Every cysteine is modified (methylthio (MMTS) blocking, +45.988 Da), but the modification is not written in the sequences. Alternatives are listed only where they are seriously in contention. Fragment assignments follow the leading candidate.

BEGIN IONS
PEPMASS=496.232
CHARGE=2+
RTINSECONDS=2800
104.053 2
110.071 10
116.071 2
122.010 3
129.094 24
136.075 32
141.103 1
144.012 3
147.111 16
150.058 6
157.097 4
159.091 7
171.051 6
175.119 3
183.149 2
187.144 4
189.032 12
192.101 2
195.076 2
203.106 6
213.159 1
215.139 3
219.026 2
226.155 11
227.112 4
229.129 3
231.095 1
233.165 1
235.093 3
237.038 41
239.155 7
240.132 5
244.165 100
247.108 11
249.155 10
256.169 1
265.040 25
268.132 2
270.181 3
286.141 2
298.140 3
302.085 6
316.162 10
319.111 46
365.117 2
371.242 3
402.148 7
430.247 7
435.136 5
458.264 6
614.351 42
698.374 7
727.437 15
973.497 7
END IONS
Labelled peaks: 147.111 [y1]; 244.165 [y2]; 458.264 [y4]; 614.351 [y6]; 727.437 [y7]; 435.136 [b4]; 226.155 [y2-H2O]; 237.038 [a2]; 157.097 [int. GV]; 270.181 [int. LGV]
Peptide matches:
1) DCLGVVDPK - 99%
Theoretical neutral mass: 990.4514 Da; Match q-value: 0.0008; Order not shown by the fragments: D1-C2, V6-D7

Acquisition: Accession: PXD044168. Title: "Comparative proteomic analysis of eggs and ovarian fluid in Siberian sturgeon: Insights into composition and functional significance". In terms of species, the sample is from Acipenser baerii. The proteins were cleaved with trypsin. Which instrument? Orbitrap Exploris 480.